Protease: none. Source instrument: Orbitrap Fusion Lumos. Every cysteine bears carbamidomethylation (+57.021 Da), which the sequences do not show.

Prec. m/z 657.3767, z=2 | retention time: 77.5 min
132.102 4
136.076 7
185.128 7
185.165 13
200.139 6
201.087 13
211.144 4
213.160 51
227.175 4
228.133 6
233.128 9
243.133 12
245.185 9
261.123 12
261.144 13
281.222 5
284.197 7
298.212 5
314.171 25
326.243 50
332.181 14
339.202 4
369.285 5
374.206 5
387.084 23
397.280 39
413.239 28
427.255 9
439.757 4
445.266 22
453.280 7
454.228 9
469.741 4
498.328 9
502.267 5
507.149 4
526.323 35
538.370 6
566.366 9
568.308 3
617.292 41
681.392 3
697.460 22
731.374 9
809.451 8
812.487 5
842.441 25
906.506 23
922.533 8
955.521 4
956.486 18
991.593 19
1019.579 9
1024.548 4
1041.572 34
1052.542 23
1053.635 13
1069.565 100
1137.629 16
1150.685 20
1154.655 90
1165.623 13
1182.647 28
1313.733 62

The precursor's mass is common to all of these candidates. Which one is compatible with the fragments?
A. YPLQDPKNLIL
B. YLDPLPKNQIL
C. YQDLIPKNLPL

A: YPLQDPKNLIL.

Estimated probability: 0.99
Labelled peaks: 132.102 y1, 136.076 imm. Y, 227.175 y2-H2O, 233.128 a2, 245.185 y2, 261.123 b2, 339.202 internal PLQ, 374.206 b3, 453.280 internal PKNL, 454.228 internal PLQD, 469.741 b8-H2O++, 502.267 b4, 566.366 internal PKNLI, 617.292 b5, 697.460 y6, 812.487 y7, 842.441 b7, 922.533 y8-H2O, 956.486 b8, 1041.572 a9, 1052.542 b9-NH3, 1053.635 y9, 1069.565 b9, 1150.685 y10, 1154.655 a10, 1165.623 b10-NH3, 1182.647 b10